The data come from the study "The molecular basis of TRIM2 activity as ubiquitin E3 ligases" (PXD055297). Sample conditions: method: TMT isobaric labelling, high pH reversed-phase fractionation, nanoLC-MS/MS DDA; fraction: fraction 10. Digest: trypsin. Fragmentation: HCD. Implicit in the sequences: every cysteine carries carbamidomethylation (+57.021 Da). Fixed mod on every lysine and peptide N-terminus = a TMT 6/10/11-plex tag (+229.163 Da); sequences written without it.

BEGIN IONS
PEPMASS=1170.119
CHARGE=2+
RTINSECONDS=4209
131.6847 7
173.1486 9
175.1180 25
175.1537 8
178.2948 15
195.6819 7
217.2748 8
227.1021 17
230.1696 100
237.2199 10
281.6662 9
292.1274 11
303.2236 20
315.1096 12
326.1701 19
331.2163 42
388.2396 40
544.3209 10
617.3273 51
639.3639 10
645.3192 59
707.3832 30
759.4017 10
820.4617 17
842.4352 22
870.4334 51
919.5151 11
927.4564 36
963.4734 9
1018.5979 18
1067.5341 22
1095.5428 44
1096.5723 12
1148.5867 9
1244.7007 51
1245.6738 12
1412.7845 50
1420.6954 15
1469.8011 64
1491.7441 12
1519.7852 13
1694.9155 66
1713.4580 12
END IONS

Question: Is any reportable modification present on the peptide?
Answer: No, none.

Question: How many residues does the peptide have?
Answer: Peptide length = 19 residues.

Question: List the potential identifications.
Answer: TGPCPQGPAPEVVIYQQLR
Probability correct: 0.99

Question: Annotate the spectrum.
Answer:
y1	175.12
internal PE	227.10
intact tag	230.17
internal YQ	292.13
a1	303.22
internal GPC	315.11
internal PEV	326.17
b1	331.22
b2	388.24
y4	544.32
a4	617.33
b4	645.32
y5	707.38
y6	820.46
a6	842.44
b6	870.43
b7	927.46
y8	1018.60
b9	1095.54
y10	1244.70
y12	1412.78
b12	1420.70
y13	1469.80
b13	1519.79
y15	1694.92